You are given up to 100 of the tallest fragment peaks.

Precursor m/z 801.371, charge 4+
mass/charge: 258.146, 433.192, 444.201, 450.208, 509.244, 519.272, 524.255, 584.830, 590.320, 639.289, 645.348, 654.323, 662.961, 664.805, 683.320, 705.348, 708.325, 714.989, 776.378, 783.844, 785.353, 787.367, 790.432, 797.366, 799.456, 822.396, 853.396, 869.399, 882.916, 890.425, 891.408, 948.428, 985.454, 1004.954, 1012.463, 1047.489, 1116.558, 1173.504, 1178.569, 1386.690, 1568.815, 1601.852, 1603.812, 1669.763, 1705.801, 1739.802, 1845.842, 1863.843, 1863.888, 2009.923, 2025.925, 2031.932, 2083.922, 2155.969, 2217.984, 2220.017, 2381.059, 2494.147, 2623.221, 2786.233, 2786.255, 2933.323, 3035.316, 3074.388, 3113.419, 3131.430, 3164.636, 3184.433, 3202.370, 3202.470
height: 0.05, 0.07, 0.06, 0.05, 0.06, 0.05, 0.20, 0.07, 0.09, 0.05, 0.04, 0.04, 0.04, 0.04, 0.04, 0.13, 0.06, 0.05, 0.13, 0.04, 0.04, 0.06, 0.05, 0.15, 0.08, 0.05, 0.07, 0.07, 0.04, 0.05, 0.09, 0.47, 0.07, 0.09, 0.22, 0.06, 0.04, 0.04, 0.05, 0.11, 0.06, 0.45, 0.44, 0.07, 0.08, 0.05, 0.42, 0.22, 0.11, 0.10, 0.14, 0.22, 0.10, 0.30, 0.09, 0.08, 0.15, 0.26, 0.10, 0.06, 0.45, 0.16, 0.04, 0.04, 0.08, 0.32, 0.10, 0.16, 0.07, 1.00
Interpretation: APTFYELYAN[Deamidated]GPHAATGTYEVGDADADKEK
Probability correct: 90%
Mods: deamidation on N10; Theoretical neutral mass: 3201.4415 Da; Explained intensity: 57%; Cleavages seen: 18 of 29; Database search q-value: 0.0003; Precursor neutral mass: 3201.455 Da
Peaks accounted for: 3202.470 p, 948.428 y_9, 1845.842 b_18-H2O, 3131.430 y_29, 2155.969 b_20, 2494.147 y_24, 1863.843 b_18, 2031.932 y_20, 524.255 y_10^2, 2933.323 y_27, 2381.059 y_23, 776.378 y_7, 705.348 y_6, 2009.923 b_19-NH3, 2623.221 y_25, 891.408 y_8, 2217.984 y_22, 1004.954 b_19-H2O^2, 590.320 y_5, 1705.801 b_16, 3113.419 y_29-H2O, 853.396 b_16^2, 1669.763 y_16, 985.454 b_8, 509.244 PTFY internal, 1047.489 y_10, 2786.233 y_26, 519.272 y_4, 822.396 b_7, 258.146 y_2-H2O

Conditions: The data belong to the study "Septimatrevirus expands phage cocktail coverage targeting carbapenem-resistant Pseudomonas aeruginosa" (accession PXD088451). The peptides come from proteins digested with trypsin. The mass spectrometer used for acquisition was timsTOF HT.